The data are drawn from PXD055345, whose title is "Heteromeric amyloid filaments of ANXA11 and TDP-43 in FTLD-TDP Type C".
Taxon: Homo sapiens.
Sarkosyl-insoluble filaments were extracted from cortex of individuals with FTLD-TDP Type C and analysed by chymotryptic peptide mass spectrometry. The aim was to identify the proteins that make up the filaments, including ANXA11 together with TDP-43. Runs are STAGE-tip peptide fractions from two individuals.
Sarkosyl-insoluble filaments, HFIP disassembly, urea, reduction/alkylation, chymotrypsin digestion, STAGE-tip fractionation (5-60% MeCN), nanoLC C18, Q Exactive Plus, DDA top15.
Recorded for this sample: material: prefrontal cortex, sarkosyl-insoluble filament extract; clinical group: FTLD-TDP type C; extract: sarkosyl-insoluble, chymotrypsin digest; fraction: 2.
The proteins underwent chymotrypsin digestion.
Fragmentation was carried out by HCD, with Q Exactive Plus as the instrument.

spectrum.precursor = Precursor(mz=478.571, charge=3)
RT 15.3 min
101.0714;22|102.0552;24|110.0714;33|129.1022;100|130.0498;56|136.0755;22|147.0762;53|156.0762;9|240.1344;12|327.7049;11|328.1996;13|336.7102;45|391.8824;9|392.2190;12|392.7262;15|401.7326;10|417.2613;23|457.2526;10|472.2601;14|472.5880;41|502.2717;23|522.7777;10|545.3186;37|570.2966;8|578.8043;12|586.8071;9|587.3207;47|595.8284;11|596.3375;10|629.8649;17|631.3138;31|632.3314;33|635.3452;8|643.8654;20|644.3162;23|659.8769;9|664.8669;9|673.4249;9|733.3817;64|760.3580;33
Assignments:
147.08  y1
457.25  b7++
522.78  b8++
586.81  b9++
644.32  b10++
130.05  y1-NH3
101.07  immonium Q
Best candidate: LQRMKQQMQDQ
Posterior probability: 90%
Modified residues: none
Calculated mass: 1432.6915 Da
Intensity explained: 19%
Protein match: Septin-5 (SEPTIN5, Q99719)
Protein positions: 359-369
Neutral mass: 1432.691 Da
Cleavage: one end was not made by the enzyme
Residues the ladder does not order: L1-Q7